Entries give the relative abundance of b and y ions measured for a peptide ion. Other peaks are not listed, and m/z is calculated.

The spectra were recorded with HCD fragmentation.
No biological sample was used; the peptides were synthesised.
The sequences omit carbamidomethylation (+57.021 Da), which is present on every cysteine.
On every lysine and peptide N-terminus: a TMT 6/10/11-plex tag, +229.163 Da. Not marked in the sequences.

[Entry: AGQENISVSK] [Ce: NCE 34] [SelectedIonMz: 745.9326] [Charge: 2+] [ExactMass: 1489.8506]
# m/z  intensidade  atribuição
301.207  0.57  b1+
358.229  0.23  b2+
376.276  0.44  y1+
463.308  0.87  y2+
486.287  0.41  b3+
562.376  0.30  y3+
615.330  0.60  b4+
649.408  1.00  y4+
729.373  0.65  b5+
762.492  0.28  y5+
842.457  0.73  b6+
876.535  0.41  y6+
929.489  0.42  b7+
1005.578  0.27  y7+
1028.557  0.28  b8+
1115.589  0.27  b9+
1133.636  0.27  y8+
1190.658  0.42  y9+

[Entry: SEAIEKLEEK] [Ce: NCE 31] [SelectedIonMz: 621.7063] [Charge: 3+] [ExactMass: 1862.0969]
# m/z  intensidade  atribuição
317.202  0.27  b1+
376.276  0.65  y1+
446.245  0.48  b2+
505.318  0.53  y2+
517.282  0.32  b3+
552.855  1.00  y5++
558.837  0.69  b6++
615.379  0.63  b7++
617.376  0.29  y6++
630.366  0.24  b4+
634.361  0.40  y3+
673.918  0.25  y7++
679.900  0.68  b8++
709.437  0.62  y8++
744.422  0.46  b9++
747.445  0.36  y4+
759.409  0.39  b5+
773.958  0.35  y9++
1233.745  0.03  y6+
1546.909  0.03  y9+

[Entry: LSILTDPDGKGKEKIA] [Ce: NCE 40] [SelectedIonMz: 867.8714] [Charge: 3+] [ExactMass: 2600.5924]
# m/z  intensidade  atribuição
343.254  0.74  b1+
430.286  1.00  b2+
543.370  0.69  b3+
560.397  0.18  y3+
656.454  0.41  b4+
689.440  0.08  y4+
757.502  0.11  b5+
759.503  0.70  y8++
865.543  0.59  y10++
872.529  0.93  b6+
1084.609  0.11  b8+
1103.719  0.11  y6+

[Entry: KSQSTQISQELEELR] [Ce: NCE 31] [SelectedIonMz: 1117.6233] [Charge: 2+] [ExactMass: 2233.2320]
# m/z  intensidade  atribuição
175.119  0.61  y1+
288.203  1.00  y2+
417.246  0.49  y3+
546.288  0.13  y4+
587.428  0.75  b1+
616.374  0.08  b7++
659.372  0.47  y5+
674.460  0.22  b2+
788.441  0.38  b10++
802.519  0.25  b3+
844.983  0.20  b11++
889.551  0.12  b4+
909.504  0.23  b12++
974.025  0.39  b13++
990.598  0.12  b5+
1003.505  0.31  y8+
1030.567  0.21  b14++
1231.741  0.24  b7+
1244.648  0.10  y10+
1345.696  0.08  y11+
1575.874  0.10  b10+
1647.818  0.13  y14+

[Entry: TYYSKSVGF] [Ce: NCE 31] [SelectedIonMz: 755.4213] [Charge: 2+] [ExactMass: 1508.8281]
# m/z  intensidade  atribuição
223.108  0.04  y2+
331.218  0.56  b1+
494.281  0.45  b2+
551.321  0.46  b5++
594.837  1.00  b6++
644.371  0.98  b7++
657.345  0.40  b3+
672.882  0.50  b8++
744.377  0.23  b4+
766.466  0.28  y5+
853.498  0.45  y6+
1016.561  0.46  y7+
1101.635  0.06  b5+
1179.625  0.46  y8+

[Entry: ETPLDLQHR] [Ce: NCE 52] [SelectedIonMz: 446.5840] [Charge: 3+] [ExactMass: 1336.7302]
# m/z  intensidade  atribuição
156.593  0.02  y2++
175.119  0.42  y1+
312.178  0.11  y2+
359.213  1.00  b1+
440.236  0.06  y3+
460.260  0.73  b2+
553.320  0.07  y4+
668.347  0.02  y5+
670.397  0.01  b4+
785.424  0.02  b5+

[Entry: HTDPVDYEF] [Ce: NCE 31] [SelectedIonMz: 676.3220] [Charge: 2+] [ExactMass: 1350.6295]
# m/z  intensidade  atribuição
166.086  0.12  y1+
295.129  0.02  y2+
340.682  0.15  b4++
367.229  0.10  b1+
390.216  0.07  b5++
447.730  0.93  b6++
468.277  0.08  b2+
529.261  0.03  b7++
583.304  1.00  b3+
680.357  0.11  b4+
779.425  0.22  b5+
894.452  0.90  b6+
1057.515  0.14  b7+
1186.558  0.05  b8+

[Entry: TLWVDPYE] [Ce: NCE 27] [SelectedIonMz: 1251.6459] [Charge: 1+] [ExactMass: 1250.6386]
# m/z  intensidade  atribuição
331.218  0.03  b1+
408.177  0.02  y3+
444.302  0.09  b2+
523.203  0.02  y4+
630.381  0.18  b3+
729.450  0.23  b4+
844.477  1.00  b5+
941.529  0.02  b6+
1104.593  0.06  b7+

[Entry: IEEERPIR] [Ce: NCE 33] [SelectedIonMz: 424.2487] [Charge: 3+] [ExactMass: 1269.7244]
# m/z  intensidade  atribuição
175.119  0.26  y1+
193.132  0.08  y3++
271.182  0.18  y4++
335.703  1.00  y5++
343.254  0.14  b1+
385.256  0.43  y3+
400.225  0.11  y6++
443.745  0.21  b5++
464.746  0.09  y7++
472.297  0.31  b2+
492.272  0.06  b6++
548.814  0.15  b7++
601.339  0.43  b3+
730.382  0.09  b4+

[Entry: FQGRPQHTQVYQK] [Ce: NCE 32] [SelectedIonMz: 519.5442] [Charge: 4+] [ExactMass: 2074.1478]
# m/z  intensidade  atribuição
252.671  0.03  y2++
334.202  0.09  y3++
359.714  0.04  b4++
360.868  0.08  b7+++
376.276  0.64  y1+
394.551  0.16  b8+++
437.237  0.64  b9+++
470.260  0.25  b10+++
472.269  0.10  b6++
504.334  0.95  y2+
524.614  0.04  b11+++
540.799  0.33  b7++
567.300  0.03  b12+++
591.323  0.31  b8++
655.352  1.00  b9++
667.398  0.76  y3+
704.886  0.58  b10++
766.466  0.20  y4+
786.418  0.14  b11++
894.525  0.01  y5+
943.531  0.01  b6+

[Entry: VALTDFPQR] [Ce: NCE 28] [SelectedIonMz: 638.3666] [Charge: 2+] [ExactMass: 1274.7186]
# m/z  intensidade  atribuição
175.119  0.10  y1+
329.239  0.14  b1+
400.230  0.04  y3+
400.276  0.05  b2+
513.360  0.05  b3+
547.299  1.00  y4+
614.407  0.04  b4+
729.434  0.85  b5+
763.373  0.03  y6+
876.503  0.14  b6+
947.495  0.13  y8+
1101.614  0.03  b8+

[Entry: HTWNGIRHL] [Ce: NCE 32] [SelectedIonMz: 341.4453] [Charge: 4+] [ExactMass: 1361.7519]
# m/z  intensidade  atribuição
132.102  0.25  y1+
184.118  0.49  b1++
234.642  0.09  b2++
269.161  0.24  y2+
269.677  0.02  y4++
298.187  0.09  y5++
327.682  0.11  b3++
355.209  0.10  y6++
365.540  0.07  b7+++
367.229  1.00  b1+
384.703  0.07  b4++
411.226  0.03  b8+++
413.214  0.15  b5++
425.262  0.42  y3+
448.248  0.03  y7++
468.277  0.45  b2+
538.346  0.08  y4+
547.806  0.16  b7++
595.367  0.31  y5+
654.356  0.03  b3+
709.410  0.45  y6+
768.399  0.03  b4+
825.421  0.07  b5+
895.490  0.03  y7+
938.505  0.03  b6+

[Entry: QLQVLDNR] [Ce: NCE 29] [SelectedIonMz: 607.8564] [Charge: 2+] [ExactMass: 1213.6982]
# m/z  intensidade  atribuição
175.119  0.07  y1+
289.162  1.00  y2+
358.229  0.12  b1+
404.189  0.02  y3+
471.313  0.06  b2+
517.273  0.02  y4+
616.341  0.02  y5+
698.440  0.12  b4+
744.400  0.04  y6+
811.524  0.08  b5+
857.484  0.10  y7+
926.551  0.76  b6+
1040.594  0.05  b7+